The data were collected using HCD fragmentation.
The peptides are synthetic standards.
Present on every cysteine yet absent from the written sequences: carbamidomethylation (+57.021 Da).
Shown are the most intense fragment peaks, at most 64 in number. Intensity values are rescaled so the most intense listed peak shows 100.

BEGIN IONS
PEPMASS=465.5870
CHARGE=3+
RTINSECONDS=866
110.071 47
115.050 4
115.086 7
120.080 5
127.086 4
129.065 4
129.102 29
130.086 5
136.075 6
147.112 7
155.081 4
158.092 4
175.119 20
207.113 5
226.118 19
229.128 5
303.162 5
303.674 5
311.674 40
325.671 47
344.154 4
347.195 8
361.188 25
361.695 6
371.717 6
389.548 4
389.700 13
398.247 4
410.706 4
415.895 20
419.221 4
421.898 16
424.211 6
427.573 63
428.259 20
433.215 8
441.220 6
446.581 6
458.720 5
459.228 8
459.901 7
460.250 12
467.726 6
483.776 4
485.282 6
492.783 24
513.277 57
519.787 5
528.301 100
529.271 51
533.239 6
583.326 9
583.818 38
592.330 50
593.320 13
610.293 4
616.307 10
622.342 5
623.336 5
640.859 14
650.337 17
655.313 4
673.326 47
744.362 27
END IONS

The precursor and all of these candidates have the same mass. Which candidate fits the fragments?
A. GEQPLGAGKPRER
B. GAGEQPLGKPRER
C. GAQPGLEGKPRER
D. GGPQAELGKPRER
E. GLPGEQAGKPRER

It is D, GGPQAELGKPRER. Count of matched b and y ions: 2 for A, 4 for B, 4 for C, 8 for D and 2 for E.

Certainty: 99%
Annotation:
* 175.119 = y1
* 371.717 = y6^2
* 428.259 = y7^2
* 492.783 = y8^2
* 528.301 = y9^2
* 592.330 = y10^2
* 640.859 = y11^2
* 427.573 = y11^3
* 446.581 = y12^3
* 115.050 = b2
* 158.092 = y1-17
* 483.776 = y8-18^2
* 519.787 = y9-17^2
* 583.326 = y10-18^2
* 583.818 = y10-17^2